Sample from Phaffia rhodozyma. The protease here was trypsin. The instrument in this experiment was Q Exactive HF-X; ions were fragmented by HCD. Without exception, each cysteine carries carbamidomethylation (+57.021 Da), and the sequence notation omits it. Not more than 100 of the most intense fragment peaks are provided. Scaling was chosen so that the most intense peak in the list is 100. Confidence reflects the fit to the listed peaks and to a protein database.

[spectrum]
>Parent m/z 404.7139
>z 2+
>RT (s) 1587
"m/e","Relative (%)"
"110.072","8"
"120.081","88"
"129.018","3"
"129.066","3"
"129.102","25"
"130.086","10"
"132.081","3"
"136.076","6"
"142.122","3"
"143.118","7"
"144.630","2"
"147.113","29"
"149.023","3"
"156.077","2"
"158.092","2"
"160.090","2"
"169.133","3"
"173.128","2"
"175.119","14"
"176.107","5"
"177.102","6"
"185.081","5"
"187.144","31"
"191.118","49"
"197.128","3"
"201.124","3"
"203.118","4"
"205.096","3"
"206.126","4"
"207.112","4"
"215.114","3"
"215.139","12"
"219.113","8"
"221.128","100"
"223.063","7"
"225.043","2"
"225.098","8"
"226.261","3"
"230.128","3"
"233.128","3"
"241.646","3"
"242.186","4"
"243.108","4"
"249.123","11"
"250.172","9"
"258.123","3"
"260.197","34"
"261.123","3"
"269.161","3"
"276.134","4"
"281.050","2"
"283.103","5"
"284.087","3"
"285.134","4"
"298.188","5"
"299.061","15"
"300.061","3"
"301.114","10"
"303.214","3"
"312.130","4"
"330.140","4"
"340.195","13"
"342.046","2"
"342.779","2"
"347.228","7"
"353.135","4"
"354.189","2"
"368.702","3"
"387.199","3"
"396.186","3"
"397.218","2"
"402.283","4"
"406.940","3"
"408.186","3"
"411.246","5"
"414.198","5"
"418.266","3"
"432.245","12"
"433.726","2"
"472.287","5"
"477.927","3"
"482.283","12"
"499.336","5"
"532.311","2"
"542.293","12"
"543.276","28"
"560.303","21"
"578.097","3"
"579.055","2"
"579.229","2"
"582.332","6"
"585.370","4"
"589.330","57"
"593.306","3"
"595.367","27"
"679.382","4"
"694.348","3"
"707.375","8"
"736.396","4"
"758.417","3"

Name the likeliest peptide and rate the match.
TFQGDLK, almost certain, 98%

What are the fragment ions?
120.081 imm. F, 129.102 y1-H2O, 130.086 y1-NH3, 147.113 y1, 221.128 a2, 242.186 y2-H2O, 249.123 b2, 260.197 y2, 301.114 int QGD, 354.189 y6++, 414.198 int QGDL, 432.245 y4, 542.293 y5-H2O, 543.276 y5-NH3, 560.303 y5, 707.375 y6
Probably mixed in: AFGGQSLK [z=2] - 219.113 b2, 276.134 b3, 347.228 y3, 532.311 y5, 589.330 y6, 736.396 y7